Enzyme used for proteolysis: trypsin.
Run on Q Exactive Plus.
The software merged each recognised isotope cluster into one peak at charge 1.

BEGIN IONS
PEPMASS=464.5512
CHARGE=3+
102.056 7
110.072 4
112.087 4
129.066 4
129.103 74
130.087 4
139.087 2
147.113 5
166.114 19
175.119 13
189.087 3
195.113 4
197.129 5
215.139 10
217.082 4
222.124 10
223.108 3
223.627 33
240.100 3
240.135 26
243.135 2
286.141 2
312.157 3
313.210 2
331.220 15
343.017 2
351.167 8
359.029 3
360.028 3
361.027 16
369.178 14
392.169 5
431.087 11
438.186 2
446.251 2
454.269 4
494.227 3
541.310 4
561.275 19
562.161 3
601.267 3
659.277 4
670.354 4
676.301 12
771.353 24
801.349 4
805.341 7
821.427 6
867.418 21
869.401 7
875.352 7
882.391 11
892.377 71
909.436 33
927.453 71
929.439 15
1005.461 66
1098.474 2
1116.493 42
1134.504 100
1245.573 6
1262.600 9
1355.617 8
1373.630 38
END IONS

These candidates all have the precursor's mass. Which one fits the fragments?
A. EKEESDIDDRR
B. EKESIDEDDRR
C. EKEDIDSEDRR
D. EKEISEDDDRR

D, i.e. EKEISEDDDRR.

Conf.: almost certain, 99%
Peaks accounted for: 102.056: a1, 112.087: imm. R-NH3, 166.114: y2(2+), 175.119: y1, 189.087: int(SE-CO), 215.139: int(EI-CO), 217.082: int(SE), 223.627: y3(2+), 240.135: b2-H2O, 243.135: int(EI), 313.210: y2-H2O, 331.220: y2, 369.178: b3-H2O, 446.251: y3, 494.227: y8-H2O(2+), 561.275: y4, 659.277: y5-NH3, 676.301: y5, 805.341: y6, 875.352: y7-NH3, 892.377: y7, 1005.461: y8, 1116.493: y9-H2O, 1134.504: y9, 1245.573: y10-NH3, 1262.600: y10